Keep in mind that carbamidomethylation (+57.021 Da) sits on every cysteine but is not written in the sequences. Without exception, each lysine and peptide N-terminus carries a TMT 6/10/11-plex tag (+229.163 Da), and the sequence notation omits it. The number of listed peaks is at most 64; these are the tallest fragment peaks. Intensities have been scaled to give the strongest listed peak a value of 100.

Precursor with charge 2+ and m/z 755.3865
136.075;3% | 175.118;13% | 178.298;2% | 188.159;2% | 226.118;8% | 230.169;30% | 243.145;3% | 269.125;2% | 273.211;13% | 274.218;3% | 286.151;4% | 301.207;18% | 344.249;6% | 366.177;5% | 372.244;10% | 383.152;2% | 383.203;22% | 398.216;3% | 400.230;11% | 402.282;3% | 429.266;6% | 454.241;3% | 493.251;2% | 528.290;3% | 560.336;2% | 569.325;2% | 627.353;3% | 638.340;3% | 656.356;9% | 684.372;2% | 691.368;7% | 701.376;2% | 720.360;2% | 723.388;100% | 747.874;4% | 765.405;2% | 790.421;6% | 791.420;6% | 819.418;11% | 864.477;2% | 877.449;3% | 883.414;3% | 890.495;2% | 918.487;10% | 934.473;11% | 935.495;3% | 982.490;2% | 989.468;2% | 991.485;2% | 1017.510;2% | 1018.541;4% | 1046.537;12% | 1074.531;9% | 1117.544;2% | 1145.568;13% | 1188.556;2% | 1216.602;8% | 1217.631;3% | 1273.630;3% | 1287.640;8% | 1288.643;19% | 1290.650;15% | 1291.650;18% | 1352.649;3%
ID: AAGM(+15.99)GSYVQPQR
Confidence: confident, 99%
Formula: C61[13C]4H105N18[15N]O20S
Calculated mass: 1508.7609 Da
Precursor error: -1.6 ppm
Backbone bonds with an ion: 10 of 11
Order taken from the database: P10-Q11
Labelled peaks: {"p-CH4SO^2": 723.388, "tag ion": 230.169, "y3-NH3": 383.203, "b1": 301.207, "a1": 273.211, "y11-CH4SO": 1145.568, "y1": 175.118, "y8": 934.473, "b7-CH4SO": 819.418, "y3": 400.230, "b8-CH4SO": 918.487, "b2": 372.244, "y10-CH4SO": 1074.531, "b6-CH4SO": 656.356, "b3": 429.266, "a2": 344.249, "y6": 790.421, "y2-NH3": 286.151, "b7": 883.414, "immonium Y": 136.075, "y7": 877.449, "y5": 627.353, "y4": 528.290, "b8": 982.490, "b5-CH4SO": 569.325, "y9-CH4SO": 1017.510, "b6": 720.360}

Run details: Organisms in this study: Homo sapiens and Mus musculus. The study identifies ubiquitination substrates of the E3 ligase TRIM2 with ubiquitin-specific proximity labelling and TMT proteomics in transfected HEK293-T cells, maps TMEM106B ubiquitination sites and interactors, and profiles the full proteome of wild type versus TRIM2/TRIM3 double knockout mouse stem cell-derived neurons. Lysis, reduction/alkylation, SP3 trypsin digestion, TMT isobaric labelling, pooling, offline high pH reversed-phase fractionation; nanoLC C18 with DDA on Orbitrap Fusion Lumos, positive mode. Sample conditions: method: TMT isobaric labelling, high pH reversed-phase fractionation, nanoLC-MS/MS DDA; fraction: fraction 10. Protease for the digest: trypsin. Precursor fragmentation: HCD.